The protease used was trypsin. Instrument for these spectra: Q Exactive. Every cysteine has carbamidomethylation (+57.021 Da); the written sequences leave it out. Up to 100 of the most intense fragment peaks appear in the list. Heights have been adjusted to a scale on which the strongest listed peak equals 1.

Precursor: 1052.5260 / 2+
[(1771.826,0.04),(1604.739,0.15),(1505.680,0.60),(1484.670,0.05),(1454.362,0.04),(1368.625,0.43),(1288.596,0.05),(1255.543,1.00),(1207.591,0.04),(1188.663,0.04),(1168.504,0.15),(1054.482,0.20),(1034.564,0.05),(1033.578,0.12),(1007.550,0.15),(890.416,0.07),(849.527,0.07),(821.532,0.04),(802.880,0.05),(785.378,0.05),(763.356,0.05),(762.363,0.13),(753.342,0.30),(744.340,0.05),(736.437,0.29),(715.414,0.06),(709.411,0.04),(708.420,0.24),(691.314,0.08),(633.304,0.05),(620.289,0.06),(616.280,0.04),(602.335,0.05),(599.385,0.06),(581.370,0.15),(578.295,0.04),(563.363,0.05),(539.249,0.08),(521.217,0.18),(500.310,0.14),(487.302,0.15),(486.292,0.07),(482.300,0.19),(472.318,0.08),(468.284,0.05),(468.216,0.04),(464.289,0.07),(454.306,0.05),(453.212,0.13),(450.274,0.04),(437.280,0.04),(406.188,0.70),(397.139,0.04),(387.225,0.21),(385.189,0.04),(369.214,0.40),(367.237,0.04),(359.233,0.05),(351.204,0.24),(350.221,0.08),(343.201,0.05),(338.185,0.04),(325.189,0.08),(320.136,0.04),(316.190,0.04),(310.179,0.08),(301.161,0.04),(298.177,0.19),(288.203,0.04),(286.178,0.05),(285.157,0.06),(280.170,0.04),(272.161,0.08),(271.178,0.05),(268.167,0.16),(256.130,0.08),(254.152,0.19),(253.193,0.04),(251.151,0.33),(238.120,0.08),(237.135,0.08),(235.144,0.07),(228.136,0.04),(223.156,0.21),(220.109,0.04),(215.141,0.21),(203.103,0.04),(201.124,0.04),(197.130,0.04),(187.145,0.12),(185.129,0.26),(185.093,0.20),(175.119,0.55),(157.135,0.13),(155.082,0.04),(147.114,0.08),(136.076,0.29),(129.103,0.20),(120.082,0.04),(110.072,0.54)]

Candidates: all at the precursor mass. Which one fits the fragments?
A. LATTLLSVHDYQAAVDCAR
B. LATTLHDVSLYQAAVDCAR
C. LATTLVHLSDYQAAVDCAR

Option C: LATTLVHLSDYQAAVDCAR.

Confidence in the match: confident
Labelled peaks:
H immonium: 110.07
Y immonium: 136.08
a(2): 157.14
y(1): 175.12
int TT-H2O: 185.09
b(2): 185.13
int TL-CO: 187.15
int TL-H2O: 197.13
int LS: 201.12
int TT: 203.10
int TL: 215.14
int HL-CO: 223.16
int VH: 237.14
int HL: 251.15
b(3)-H2O: 268.17
b(3): 286.18
int TTL-H2O: 298.18
int TTL: 316.19
int HLS: 338.19
int LVH: 350.22
a(4): 359.23
b(4)-H2O: 369.21
b(4): 387.23
y(3): 406.19
int HLSD: 453.21
a(5): 472.32
b(5)-H2O: 482.30
b(5): 500.31
y(4): 521.22
b(6)-H2O: 581.37
b(6): 599.39
y(5): 620.29
y(6): 691.31
b(7): 736.44
y(7)-H2O: 744.34
y(13)(2+): 753.34
y(7): 762.36
y(14)(2+): 802.88
a(8): 821.53
b(8): 849.53
y(8): 890.42
b(10)-H2O: 1033.58
y(10): 1168.50
y(11): 1255.54
y(12): 1368.63
y(13): 1505.68
y(14): 1604.74